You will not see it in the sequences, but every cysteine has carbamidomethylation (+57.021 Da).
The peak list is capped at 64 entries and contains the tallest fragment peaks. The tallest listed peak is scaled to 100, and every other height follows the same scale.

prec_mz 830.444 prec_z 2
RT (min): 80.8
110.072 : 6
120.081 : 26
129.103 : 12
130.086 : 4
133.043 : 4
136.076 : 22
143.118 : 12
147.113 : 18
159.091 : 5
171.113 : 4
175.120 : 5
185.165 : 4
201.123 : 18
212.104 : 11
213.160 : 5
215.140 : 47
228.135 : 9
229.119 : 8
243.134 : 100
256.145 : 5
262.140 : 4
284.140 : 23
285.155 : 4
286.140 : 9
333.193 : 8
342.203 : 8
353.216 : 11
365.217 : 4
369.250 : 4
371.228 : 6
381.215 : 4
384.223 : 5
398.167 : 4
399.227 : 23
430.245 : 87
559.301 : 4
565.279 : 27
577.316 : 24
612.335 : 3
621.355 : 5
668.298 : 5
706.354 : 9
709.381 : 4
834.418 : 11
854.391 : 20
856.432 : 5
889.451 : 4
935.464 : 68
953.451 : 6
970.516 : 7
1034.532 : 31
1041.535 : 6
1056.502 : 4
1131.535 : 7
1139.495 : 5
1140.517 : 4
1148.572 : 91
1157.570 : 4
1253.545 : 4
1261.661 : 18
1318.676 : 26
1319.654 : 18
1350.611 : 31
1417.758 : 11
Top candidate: IEVGINVTQEFPWK (99%)
Modifications: none
Formula: C78H118N18O22
Explained intensity: 75%
Cleavages seen: 12 of 13
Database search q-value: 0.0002
Residues whose order the peaks leave open: I1-E2
Assigned peaks: imm. F = 120.081, y1-H2O = 129.103, y1-NH3 = 130.086, internal GI-CO = 143.118, y1 = 147.113, imm. W = 159.091, internal GI = 171.113, internal VT = 201.123, a2 = 215.140, internal IN = 228.135, internal EV = 229.119, b2 = 243.134, internal PW-CO = 256.145, internal PW = 284.140, internal GIN = 285.155, internal EVG = 286.140, y2 = 333.193, b3 = 342.203, a4 = 371.228, b4-H2O = 381.215, internal VGIN = 384.223, b4 = 399.227, y3 = 430.245, y4-H2O = 559.301, y4 = 577.316, y5 = 706.354, y12^2 = 709.381, y6 = 834.418, y7 = 935.464, y8 = 1034.532, y9 = 1148.572, y10 = 1261.661, y11 = 1318.676, y12 = 1417.758

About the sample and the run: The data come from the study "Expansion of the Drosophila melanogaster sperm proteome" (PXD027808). Source organism: Drosophila melanogaster. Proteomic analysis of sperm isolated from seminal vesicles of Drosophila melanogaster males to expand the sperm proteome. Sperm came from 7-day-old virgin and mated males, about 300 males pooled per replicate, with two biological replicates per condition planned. Experimental condition: strain: w1118; material: sperm from seminal vesicles; time: 7 days old; medium: cornmeal medium. The proteins were cleaved with trypsin. What were the spectra measured on? Q Exactive.